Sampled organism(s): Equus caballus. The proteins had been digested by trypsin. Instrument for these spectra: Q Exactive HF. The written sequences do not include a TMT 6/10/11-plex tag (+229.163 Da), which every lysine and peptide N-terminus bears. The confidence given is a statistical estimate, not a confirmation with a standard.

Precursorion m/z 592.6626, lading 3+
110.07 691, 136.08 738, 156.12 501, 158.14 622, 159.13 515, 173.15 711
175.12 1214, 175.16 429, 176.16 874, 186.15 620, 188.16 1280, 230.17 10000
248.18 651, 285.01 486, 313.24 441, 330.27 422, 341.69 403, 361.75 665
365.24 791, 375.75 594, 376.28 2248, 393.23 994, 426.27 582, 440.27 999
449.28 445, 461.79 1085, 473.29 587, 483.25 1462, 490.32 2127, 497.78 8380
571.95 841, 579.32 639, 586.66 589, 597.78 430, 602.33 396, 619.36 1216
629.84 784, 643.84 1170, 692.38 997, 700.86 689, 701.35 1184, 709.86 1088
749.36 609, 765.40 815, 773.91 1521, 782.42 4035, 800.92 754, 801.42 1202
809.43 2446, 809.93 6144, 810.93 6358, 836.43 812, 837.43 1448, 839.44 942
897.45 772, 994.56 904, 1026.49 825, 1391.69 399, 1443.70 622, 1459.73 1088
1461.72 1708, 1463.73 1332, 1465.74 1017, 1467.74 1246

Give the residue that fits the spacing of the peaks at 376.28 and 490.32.
The difference is 114.04, which corresponds to asparagine (N), residue mass 114.04.

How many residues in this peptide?
A total of 8 residues.

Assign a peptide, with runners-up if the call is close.
YKEDYENK (very strong)

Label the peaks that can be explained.
Imm-Y = 136.08, tag ion = 230.17, a1 = 365.24, b2^2 = 375.75, y1 = 376.28, b1 = 393.23, b3^2 = 440.27, y2-NH3 = 473.29, y2 = 490.32, b4^2 = 497.78, b5^2 = 579.32, parent-H2O^3 = 586.66, y3-NH3 = 602.33, y3 = 619.36, b6^2 = 643.84, y7^2 = 692.38, b7^2 = 700.86, y4-NH3 = 765.40, y4 = 782.42, y5 = 897.45, b4 = 994.56, y6 = 1026.49

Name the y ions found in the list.
y1, y2, y3, y4, y5, y6 and y7.

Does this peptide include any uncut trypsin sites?
Number missed: 1, directly after K2.

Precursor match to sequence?
From the calculated m/z, 592.6643, an error of -2.8 ppm follows.